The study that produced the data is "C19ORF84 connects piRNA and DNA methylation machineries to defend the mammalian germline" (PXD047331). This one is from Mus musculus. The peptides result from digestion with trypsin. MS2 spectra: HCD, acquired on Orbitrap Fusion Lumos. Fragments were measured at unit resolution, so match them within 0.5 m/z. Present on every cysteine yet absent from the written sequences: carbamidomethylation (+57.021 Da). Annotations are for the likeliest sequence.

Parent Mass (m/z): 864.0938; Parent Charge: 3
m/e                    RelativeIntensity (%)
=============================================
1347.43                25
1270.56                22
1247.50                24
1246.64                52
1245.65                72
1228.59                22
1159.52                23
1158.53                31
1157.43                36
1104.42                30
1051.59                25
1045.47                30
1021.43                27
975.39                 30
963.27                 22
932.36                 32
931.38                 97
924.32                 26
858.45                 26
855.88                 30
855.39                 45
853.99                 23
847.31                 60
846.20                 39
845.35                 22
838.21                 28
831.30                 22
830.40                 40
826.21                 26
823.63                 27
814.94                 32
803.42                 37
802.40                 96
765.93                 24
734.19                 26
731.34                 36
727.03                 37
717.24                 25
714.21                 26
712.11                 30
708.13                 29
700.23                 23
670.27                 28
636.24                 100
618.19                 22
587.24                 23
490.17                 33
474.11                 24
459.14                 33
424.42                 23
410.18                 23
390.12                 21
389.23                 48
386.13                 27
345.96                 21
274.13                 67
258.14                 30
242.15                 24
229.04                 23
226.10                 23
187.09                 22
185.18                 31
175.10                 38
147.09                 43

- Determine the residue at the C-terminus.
  R, that is, arginine.

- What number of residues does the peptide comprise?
  22 amino acid residues.

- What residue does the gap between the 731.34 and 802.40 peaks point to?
  The peaks are 71.06 apart, matching alanine (A) with residue mass 71.04.

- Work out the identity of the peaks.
  y1: 175.10
y2: 274.13
b3: 345.96
y3: 389.23
b4: 459.14
y4: 490.17
b5: 587.24
b6-NH3 or b12²⁺: 717.24
y6: 731.34
b6: 734.19
y7: 802.40
y7 M+1: 803.42
b14²⁺: 830.40
b7: 847.31
y8: 931.38
y8 M+1: 932.36
b8: 975.39
b9: 1104.42
y10: 1158.53
y10 M+1: 1159.52
y11-NH3: 1228.59
y11: 1245.65
y11 M+1: 1246.64

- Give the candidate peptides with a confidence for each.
    CGQLQM[Oxidation]IQEQISNLEAQITDVR | confident, 99%

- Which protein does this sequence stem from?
  Keratin, type I cytoskeletal 9 (KRT9, P35527, Homo sapiens), residues 406 to 427.

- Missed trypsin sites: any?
  No.